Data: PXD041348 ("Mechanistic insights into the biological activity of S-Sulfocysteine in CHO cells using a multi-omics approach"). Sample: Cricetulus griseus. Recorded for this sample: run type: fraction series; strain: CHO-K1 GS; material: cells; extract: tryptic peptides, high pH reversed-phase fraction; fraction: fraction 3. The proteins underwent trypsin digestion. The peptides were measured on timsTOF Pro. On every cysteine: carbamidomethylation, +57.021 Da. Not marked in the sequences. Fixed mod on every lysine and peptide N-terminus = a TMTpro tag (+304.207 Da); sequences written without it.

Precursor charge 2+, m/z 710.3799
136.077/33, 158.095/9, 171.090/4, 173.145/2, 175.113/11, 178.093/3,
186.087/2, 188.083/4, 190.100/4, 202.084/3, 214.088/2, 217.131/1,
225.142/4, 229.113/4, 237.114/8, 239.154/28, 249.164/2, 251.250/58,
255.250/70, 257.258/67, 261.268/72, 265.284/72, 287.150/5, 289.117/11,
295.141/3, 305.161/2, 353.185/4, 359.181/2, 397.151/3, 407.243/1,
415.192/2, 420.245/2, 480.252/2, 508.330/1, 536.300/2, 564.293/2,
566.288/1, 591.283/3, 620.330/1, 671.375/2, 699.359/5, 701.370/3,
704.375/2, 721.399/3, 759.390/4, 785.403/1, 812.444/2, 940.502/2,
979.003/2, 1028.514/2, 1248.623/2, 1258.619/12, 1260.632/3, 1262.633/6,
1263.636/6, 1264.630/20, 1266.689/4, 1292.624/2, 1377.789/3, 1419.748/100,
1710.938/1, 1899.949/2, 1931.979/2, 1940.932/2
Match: SGSYLQGTFR (0.90)
Backbone bonds with an ion: 5 of 9
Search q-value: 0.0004
Neutral mass: 1418.745 Da
Order taken from the database: G2-S3, G7-R10
What each peak is: 1419.75 -> precursor; 136.08 -> imm Y; 158.10 -> y1-NH3; 699.36 -> b4; 591.28 -> y5-NH3; 701.37 -> precursor-H2O 2+; 721.40 -> y6; 812.44 -> b5; 940.50 -> b6; 305.16 -> y2-NH3; 536.30 -> b3; 704.38 -> y6-NH3; 480.25 -> y4; 1028.51 -> y9